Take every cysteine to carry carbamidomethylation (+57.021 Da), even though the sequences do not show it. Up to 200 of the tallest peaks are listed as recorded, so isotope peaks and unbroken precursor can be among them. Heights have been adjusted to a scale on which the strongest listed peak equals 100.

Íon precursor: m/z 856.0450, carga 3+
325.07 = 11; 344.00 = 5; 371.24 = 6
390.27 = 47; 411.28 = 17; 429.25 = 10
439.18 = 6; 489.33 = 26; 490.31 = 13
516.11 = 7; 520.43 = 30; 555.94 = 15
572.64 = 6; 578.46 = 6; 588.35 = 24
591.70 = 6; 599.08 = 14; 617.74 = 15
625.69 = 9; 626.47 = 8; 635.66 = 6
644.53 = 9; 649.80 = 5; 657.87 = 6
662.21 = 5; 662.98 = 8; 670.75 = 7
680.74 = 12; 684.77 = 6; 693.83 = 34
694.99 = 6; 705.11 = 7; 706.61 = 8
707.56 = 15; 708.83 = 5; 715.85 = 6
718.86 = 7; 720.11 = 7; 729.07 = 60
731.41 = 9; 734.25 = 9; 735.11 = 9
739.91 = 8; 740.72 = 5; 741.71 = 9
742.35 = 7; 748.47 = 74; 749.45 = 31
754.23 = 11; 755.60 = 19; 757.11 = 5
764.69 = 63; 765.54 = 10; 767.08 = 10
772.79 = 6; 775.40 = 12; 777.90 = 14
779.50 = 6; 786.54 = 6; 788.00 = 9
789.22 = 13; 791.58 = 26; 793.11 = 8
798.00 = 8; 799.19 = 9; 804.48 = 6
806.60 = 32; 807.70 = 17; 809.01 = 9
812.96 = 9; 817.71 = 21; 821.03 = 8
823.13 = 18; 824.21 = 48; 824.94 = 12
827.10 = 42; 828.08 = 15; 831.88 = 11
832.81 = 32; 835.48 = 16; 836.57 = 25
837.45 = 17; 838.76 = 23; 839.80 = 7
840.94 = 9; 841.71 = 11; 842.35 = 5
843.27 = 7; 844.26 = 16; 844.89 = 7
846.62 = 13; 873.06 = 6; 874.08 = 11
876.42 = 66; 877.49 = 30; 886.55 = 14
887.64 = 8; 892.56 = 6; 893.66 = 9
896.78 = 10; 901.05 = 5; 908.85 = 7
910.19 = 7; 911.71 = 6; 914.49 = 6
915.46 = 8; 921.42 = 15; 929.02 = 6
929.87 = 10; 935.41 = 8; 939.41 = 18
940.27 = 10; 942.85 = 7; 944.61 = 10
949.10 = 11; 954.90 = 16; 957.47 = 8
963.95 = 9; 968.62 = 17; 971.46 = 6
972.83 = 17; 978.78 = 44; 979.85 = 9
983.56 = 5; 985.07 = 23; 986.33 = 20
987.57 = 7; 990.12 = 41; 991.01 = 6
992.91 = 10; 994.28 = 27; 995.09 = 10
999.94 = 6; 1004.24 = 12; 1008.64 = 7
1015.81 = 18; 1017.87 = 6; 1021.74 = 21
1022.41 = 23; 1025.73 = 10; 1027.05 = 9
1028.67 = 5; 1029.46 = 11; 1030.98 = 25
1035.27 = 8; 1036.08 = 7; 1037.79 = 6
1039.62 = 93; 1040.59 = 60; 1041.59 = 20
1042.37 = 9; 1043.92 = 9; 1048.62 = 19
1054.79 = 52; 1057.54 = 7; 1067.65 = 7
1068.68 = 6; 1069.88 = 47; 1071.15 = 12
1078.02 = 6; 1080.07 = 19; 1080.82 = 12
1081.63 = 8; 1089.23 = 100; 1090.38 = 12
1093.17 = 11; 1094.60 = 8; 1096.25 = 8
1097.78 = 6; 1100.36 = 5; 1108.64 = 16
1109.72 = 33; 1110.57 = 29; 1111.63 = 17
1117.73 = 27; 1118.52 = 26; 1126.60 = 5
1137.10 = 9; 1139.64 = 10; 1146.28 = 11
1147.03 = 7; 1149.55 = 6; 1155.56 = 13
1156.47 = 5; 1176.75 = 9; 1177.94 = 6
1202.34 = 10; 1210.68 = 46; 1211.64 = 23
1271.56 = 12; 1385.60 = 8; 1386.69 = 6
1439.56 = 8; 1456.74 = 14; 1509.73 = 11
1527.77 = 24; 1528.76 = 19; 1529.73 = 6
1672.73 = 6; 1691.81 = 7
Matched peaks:
ion	m/z
y4	390.27
b4-18	411.28
b4	429.25
y5	489.33
y9(2+)	520.43
y10(2+)	555.94
y6	588.35
b12-98(2+) or b6	644.53
b13(2+)	729.07
y7-17	731.41
y7	748.47
y7 M+1	749.45
b14(2+)	764.69
b7	804.48
y8	876.42
y8 M+1	877.49
b8	971.46
b17(2+)	990.12
y9 or b18(2+)	1039.62
b10-98	1057.54
y19(2+)	1069.88
b19(2+)	1089.23
y10	1110.57
y10 M+1	1111.63
b20(2+)	1117.73
b21(2+)	1146.28
b10	1155.56
b10 M+1	1156.47
y21(2+)	1176.75
b22(2+)	1210.68
b12	1385.60
b12 M+1	1386.69
b13	1456.74
b14-18	1509.73
b14	1527.77
b14 M+1	1528.76
b15-18	1672.73
Candidate: TLTISQCS[+79.9663]LADDAAYQCVVGGEK
Certainty: fair, 75%
Alternative assignments: TLTIS[+79.9663]QCSLADDAAYQCVVGGEK - speculative, 20%
The fragments leave the site open.
Protein: Myosin-binding protein C, cardiac-type (Mybpc3, O70468)
Protein's organism: Mus musculus

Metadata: Sample from Mus musculus. Sample conditions: material: heart; extract: phosphopeptide enrichment (Fe-IMAC); method: LTQ Orbitrap Velos, CID ion trap MS/MS. Enzyme used for proteolysis: trypsin. Fragmented by CID. MS2 resolution: low (0.5 m/z tolerance).